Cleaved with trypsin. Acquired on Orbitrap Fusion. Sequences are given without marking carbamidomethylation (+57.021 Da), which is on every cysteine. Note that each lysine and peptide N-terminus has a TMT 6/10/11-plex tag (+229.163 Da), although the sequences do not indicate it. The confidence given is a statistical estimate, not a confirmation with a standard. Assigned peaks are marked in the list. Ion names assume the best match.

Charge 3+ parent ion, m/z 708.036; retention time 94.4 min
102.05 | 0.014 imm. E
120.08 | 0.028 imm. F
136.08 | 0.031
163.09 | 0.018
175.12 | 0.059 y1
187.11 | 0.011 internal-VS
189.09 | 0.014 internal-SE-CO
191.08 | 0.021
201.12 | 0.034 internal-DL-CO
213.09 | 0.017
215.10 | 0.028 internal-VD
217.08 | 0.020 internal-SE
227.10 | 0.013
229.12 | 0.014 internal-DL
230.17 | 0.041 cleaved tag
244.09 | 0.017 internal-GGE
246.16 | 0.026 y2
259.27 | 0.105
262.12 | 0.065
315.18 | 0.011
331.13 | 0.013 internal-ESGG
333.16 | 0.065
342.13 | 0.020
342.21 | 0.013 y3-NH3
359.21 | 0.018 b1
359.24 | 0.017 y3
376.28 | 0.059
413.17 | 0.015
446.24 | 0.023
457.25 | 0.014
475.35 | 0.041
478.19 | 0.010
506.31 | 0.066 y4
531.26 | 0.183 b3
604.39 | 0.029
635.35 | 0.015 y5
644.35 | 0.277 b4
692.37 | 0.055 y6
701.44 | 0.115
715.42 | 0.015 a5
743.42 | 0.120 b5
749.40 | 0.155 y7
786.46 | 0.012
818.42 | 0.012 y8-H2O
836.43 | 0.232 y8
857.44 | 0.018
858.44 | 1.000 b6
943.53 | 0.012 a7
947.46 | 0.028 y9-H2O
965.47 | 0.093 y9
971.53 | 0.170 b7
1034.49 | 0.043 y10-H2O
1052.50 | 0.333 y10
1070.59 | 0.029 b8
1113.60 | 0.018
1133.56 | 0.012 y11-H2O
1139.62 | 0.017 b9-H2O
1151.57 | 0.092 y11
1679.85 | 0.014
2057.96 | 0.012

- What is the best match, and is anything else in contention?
  EGDLVDIVSESGGEFLAR (confidence 0.99)